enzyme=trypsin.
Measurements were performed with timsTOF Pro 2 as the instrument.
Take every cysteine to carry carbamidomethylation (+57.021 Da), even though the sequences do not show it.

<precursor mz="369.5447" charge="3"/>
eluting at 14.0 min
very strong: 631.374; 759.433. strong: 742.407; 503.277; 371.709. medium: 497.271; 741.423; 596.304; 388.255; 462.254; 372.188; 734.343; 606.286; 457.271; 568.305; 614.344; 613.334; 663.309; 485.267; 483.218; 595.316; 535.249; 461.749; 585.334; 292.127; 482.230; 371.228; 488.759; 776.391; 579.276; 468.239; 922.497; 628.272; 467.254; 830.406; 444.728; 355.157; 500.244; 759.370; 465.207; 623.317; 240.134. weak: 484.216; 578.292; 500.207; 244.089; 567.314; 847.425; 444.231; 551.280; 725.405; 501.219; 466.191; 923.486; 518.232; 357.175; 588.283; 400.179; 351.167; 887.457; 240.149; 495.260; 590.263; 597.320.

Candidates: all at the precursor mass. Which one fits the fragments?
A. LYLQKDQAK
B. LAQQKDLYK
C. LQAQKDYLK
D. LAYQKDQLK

(D)

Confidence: 99%
Fragment assignments:
  244.089 int DQ
  292.127 int YQ
  357.175 int DQL
  371.228 y3-NH3
  371.709 y6-NH3++
  372.188 int QKD
  388.255 y3
  461.749 y7++
  485.267 y4-H2O
  488.759 y8-NH3++
  497.271 y8++
  500.244 int QKDQ
  503.277 y4
  535.249 int YQKD
  614.344 y5-NH3
  631.374 y5
  741.423 y6-H2O
  742.407 y6-NH3
  759.433 y6
  830.406 b7-NH3
  847.425 b7
  922.497 y7